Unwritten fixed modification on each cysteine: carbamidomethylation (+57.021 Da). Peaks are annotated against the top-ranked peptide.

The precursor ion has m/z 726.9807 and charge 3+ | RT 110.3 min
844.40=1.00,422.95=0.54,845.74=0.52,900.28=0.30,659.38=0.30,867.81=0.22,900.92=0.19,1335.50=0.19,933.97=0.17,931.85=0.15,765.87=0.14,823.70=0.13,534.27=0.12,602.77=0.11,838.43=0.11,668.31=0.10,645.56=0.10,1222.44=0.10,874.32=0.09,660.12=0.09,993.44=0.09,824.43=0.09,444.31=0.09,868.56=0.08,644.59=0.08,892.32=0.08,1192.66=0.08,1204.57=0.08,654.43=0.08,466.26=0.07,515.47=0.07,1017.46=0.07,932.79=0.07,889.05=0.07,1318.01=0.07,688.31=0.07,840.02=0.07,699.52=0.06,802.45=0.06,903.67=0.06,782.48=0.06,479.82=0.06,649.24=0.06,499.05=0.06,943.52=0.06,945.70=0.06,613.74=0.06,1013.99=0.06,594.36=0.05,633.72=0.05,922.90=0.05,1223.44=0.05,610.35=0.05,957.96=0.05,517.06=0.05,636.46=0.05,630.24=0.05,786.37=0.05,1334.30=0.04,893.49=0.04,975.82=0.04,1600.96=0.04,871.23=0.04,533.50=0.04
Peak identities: [(422.95, "y7++"), (534.27, "b4"), (602.77, "b10-H2O++"), (644.59, "y11++"), (649.24, "b5"), (659.38, "b11-H2O++"), (668.31, "b11++"), (688.31, "b6-H2O"), (765.87, "y13++"), (823.70, "y14++"), (844.40, "y7"), (874.32, "b7-H2O or y15++"), (892.32, "b7"), (893.49, "b7 isotope"), (931.85, "y16++"), (993.44, "b8"), (1222.44, "b10"), (1223.44, "b10 isotope"), (1335.50, "b11")]
Hits: {"[Formyl]-ECDTDGWTNDIPICEVVK": 0.35}

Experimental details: The material is from Homo sapiens. Conditions of this sample: material: blood plasma, immunodepleted of 14 abundant proteins. Digestion of the proteins employed trypsin. Fragmentation was carried out by CID, with LTQ Orbitrap Elite as the instrument. Fragment m/z values are accurate only to about 0.5.